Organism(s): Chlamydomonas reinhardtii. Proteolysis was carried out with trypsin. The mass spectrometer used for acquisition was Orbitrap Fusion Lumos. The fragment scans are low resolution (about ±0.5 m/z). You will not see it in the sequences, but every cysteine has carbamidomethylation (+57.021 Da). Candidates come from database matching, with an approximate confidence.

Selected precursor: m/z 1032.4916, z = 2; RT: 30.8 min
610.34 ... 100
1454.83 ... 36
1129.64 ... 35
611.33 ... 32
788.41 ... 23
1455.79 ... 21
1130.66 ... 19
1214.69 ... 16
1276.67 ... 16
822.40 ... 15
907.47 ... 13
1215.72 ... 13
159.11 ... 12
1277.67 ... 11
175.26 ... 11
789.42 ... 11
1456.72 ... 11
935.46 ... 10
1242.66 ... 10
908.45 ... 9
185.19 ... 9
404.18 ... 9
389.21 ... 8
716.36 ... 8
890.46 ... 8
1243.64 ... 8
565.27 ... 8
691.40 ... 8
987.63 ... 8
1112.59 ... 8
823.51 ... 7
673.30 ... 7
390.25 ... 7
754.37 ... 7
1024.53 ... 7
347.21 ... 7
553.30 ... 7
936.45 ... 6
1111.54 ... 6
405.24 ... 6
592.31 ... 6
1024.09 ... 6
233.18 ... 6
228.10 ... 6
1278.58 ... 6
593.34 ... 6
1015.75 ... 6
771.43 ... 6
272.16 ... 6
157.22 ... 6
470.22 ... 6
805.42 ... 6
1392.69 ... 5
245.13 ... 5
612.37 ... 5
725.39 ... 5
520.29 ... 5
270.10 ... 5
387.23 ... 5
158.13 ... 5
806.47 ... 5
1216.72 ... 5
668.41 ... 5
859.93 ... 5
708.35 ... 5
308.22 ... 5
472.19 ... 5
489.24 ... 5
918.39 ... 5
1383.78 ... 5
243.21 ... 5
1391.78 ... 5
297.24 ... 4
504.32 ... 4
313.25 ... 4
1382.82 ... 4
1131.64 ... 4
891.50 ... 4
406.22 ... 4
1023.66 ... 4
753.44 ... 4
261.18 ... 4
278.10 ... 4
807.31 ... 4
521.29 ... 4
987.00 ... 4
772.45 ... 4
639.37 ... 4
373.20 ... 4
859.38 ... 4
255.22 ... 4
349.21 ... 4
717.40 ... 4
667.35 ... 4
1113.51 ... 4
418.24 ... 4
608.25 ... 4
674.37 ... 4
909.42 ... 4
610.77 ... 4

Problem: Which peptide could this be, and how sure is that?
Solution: WCGLRDFPPLPDGYGASR, probability 99%

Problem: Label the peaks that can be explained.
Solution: 157.22 (y(1)-H2O+), 175.26 (y(1)+), 245.13 (y(2)-NH3+), 347.21 (b(2)+), 373.20 (y(4)-NH3+), 390.25 (y(4)+), 404.18 (b(3)+), 489.24 (a(4)+), 553.30 (y(5)+), 592.31 (y(6)-H2O+), 610.34 (y(6)+), 673.30 (b(5)+), 674.37 (b(5)+ M+1), 708.35 (y(7)-NH3+), 725.39 (y(7)+), 771.43 (b(6)-NH3+), 788.41 (b(6)+), 789.42 (b(6)+ M+1), 805.42 (y(8)-NH3+), 822.40 (y(8)+), 823.51 (y(8)+ M+1), 907.47 (a(7)+), 918.39 (b(7)-NH3+), 935.46 (b(7)+ or y(9)+), 1129.64 (y(11)+), 1130.66 (y(11)+ M+1), 1214.69 (a(10)+), 1242.66 (b(10)+), 1243.64 (b(10)+ M+1), 1276.67 (y(12)+), 1277.67 (y(12)+ M+1), 1391.78 (y(13)+), 1454.83 (b(12)+), 1455.79 (b(12)+ M+1)

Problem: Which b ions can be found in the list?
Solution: b2, b3, b5, b6, b10 and b12.